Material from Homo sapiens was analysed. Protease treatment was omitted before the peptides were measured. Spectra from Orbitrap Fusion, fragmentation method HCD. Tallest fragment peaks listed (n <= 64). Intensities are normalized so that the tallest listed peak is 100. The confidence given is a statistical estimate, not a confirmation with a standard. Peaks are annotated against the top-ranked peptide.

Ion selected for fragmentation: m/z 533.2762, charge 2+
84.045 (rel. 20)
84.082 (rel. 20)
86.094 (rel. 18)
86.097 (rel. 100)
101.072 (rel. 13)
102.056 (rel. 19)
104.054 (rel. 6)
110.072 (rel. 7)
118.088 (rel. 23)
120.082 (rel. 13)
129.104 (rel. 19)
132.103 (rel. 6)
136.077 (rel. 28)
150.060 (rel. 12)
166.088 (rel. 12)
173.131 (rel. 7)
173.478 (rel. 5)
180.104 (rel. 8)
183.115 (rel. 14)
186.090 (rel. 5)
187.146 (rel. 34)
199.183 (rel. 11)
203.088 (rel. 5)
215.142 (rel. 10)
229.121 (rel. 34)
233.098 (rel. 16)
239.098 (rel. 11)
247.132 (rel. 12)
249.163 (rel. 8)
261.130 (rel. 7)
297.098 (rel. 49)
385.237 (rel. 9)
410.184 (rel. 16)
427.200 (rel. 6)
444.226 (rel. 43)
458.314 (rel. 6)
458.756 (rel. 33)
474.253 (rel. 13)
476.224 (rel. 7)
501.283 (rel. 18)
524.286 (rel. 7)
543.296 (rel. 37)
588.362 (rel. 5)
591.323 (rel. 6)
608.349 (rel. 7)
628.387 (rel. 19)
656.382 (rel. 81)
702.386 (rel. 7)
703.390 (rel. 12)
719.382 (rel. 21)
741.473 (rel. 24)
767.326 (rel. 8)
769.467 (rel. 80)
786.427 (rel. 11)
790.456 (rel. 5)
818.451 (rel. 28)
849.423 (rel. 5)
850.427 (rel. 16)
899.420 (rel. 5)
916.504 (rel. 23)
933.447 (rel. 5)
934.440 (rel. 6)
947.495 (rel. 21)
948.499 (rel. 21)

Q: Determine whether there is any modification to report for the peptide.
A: Yes; oxidation on M8.

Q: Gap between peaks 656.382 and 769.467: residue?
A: They sit 113.085 apart, and that matches leucine or isoleucine (L/I) (residue mass 113.084).

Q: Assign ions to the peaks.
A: 150.060 y1 +M, 297.098 y2 +M(ox), 410.184 y3 +I, 444.226 b4, 543.296 b5 +V, 656.382 b6 +I, 769.467 b7 +I, 385.237 b7²⁺, 916.504 b8 +M(ox), 458.756 b8²⁺, 233.098 y2-CH4SO, 427.200 b4-NH3, 628.387 a6, 741.473 a7, 501.283 prec-CH4SO²⁺, 261.130 int. IM(ox), 86.097 Imm-L/I, 104.054 Imm-M

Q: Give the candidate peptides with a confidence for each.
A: {"RTADVIIM(ox)M": 0.99}

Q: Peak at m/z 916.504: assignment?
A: It is b8 at m/z 916.504: the first 8 residues (RTADVIIM), charge 1+.